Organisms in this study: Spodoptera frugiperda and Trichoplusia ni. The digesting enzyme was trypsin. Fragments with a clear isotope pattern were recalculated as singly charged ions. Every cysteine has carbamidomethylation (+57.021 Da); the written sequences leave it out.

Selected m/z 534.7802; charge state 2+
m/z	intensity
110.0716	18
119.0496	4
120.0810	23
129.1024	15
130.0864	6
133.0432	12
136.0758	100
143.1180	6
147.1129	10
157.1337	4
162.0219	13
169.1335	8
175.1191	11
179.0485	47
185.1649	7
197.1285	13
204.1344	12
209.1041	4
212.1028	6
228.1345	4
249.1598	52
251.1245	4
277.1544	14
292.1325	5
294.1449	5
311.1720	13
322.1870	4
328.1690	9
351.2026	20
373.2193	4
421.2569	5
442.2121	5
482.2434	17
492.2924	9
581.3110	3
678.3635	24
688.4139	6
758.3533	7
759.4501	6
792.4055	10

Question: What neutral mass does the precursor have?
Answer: (m/z − 1.00728) × 2 = 1067.546 Da.

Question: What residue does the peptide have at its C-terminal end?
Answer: K, that is, lysine.

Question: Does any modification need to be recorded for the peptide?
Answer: Modifications to report: none.

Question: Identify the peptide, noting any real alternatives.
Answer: YLNPVMFGK
Probability correct: 0.99
Close rivals: n/a

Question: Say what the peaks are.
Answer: 147.1129 y_1, 204.1344 y_2, 351.2026 y_3, 482.2434 y_4, 581.3110 y_5, 678.3635 y_6, 792.4055 y_7, 277.1544 b_2, 129.1024 y_1-18, 130.0864 y_1-17, 249.1598 a_2, 169.1335 internal PV-28, 197.1285 internal PV, 212.1028 internal NP, 228.1345 internal LN, 311.1720 internal NPV, 328.1690 internal PVM, 442.2121 internal NPVM, 120.0810 imm. F, 136.0758 imm. Y

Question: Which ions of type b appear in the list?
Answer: b2.

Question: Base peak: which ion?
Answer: m/z 136.0758 = imm. Y; the immonium ion of tyrosine.